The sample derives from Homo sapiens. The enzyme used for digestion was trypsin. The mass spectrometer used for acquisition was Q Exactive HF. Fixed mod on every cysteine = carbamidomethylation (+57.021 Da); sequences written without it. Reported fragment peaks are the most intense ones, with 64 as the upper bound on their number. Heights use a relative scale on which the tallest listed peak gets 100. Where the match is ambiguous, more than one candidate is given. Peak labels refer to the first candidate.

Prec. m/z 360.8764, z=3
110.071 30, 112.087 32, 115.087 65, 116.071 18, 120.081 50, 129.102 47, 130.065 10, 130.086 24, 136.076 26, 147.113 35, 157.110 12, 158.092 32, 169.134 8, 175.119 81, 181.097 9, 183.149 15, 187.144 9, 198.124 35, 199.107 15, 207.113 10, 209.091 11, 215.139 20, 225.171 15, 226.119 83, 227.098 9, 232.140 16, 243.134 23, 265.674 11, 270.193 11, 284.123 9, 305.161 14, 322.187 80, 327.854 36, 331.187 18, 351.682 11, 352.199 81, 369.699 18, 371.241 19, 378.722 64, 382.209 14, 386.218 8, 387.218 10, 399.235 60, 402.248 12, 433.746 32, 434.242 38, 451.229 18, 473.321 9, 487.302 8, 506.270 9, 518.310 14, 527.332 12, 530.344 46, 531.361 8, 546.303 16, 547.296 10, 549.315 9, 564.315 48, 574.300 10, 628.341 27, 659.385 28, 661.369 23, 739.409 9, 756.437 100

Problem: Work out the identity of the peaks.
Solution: y1+ +K = 147.113; y4+ +LGR = 473.321; y5+ +G = 530.344; y5++ = 265.674; y6+ +E = 659.385; y7+ +P = 756.437; y7++ = 378.722; y9+++ +PQ = 327.854; y1-H2O+ = 129.102; y1-NH3+ = 130.086; y7-NH3+ = 739.409; y8-H2O++ = 433.746; y8-NH3++ = 434.242; a2+ = 169.134; int PEG = 284.123; immonium R-NH3 = 112.087

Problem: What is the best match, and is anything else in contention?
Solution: VPQPEGLGRK (confidence 99%)